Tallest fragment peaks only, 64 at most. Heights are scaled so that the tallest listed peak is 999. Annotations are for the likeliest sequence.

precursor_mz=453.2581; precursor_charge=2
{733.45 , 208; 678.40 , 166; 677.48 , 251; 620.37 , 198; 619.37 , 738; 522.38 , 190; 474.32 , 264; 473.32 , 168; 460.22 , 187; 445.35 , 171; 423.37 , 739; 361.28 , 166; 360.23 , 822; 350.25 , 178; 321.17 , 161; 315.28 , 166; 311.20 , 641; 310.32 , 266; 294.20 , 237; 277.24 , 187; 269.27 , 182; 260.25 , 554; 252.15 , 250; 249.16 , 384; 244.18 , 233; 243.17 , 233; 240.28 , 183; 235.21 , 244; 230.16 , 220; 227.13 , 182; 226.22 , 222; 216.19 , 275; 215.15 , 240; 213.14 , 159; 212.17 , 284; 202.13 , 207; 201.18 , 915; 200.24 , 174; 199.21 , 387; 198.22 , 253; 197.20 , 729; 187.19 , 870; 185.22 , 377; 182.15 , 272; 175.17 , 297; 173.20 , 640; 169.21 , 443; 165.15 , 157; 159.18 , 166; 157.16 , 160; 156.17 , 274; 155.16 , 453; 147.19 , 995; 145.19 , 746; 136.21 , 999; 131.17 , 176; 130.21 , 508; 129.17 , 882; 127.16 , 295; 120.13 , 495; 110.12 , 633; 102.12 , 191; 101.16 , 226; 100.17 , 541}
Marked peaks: y1 +K 147.19 | y2 +L 260.25 | y3 +Y 423.37 | y4 +V 522.38 | y5 +P 619.37 | y5++ 310.32 | y6 +N 733.45 | b2 +AT 173.20 | y1-H2O 129.17 | b2-H2O 155.16 | b3-H2O 269.27 | a2 145.19 | Imm-Y 136.21 | y5 isotope 620.37
Match: ATNPVYLK - very high, 99%
PTMs: none | Chemical formula: C42H68N10O12 | Calculated monoisotopic mass: 904.5018 Da | Intensity explained: 33% | Bonds covered: 6 of 7

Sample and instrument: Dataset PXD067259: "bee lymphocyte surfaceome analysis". Organism of origin: Apis mellifera. Experimental condition: material: hemocytes; extract: cell-surface tryptic shaving peptides. Enzymatic digestion was performed using trypsin. Fragment spectra were generated by HCD and measured on Orbitrap Exploris 240. Fragment masses are of low resolution, good to about 0.5 m/z.